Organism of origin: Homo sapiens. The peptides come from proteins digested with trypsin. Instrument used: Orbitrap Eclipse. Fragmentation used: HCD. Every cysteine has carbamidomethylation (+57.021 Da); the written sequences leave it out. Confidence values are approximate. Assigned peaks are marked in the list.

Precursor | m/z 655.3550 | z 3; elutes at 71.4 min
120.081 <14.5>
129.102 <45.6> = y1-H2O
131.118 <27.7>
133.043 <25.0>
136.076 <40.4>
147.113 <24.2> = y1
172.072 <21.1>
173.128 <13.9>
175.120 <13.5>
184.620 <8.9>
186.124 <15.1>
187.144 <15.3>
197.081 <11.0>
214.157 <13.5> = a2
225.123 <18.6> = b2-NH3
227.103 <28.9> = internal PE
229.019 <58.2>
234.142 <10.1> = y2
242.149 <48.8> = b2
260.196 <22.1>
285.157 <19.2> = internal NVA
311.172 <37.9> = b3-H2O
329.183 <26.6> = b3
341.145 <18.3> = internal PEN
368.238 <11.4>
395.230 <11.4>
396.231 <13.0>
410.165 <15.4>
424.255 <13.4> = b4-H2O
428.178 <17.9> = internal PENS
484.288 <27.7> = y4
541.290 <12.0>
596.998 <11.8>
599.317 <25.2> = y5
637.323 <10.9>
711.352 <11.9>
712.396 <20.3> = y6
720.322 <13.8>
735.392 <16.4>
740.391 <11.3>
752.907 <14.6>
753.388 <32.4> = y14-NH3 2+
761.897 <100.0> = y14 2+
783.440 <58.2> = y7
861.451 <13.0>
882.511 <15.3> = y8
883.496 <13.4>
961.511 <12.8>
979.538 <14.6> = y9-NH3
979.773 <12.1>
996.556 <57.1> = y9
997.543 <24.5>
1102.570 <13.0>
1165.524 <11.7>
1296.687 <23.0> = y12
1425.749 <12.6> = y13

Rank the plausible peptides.
IQSIPENSVNVAIDHLSK (prob. 0.99)

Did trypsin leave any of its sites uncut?
The peptide contains none.